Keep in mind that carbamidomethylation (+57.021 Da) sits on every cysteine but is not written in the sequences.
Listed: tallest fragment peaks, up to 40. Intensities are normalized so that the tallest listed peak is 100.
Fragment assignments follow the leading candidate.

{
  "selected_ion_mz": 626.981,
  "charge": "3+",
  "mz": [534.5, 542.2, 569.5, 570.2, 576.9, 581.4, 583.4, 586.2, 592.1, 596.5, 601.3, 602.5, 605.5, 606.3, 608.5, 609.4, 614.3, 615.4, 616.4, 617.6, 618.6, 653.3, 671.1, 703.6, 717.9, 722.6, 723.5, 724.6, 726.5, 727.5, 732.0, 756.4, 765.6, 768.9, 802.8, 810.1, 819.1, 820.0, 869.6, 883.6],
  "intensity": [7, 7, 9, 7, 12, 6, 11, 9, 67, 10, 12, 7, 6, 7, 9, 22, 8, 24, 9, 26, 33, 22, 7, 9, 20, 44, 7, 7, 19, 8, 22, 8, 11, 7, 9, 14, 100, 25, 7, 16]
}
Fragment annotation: 596.5 -> y10^2, 653.3 -> y11^2 +L, 726.5 -> y12^2 +F, 819.1 -> y14^2 +GQ, 883.6 -> y15^2 +E
Peptide call: LEGQFLNSYVHNSDKK
Confidence: 90%
Monoisotopic mass: 1877.9272 Da | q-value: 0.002 | Observed mass: 1877.921 Da | Order not fixed by the main ion series: G3-Q4, N7-K16

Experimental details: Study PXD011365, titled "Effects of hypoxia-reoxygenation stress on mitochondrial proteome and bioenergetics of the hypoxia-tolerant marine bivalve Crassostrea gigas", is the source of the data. This sample is of Magallana gigas origin. Sample conditions: material: gill mitochondria; extract: phosphoprotein-enriched mitochondrial proteins. Proteins were digested with trypsin. Fragment masses are of low resolution, good to about 0.5 m/z.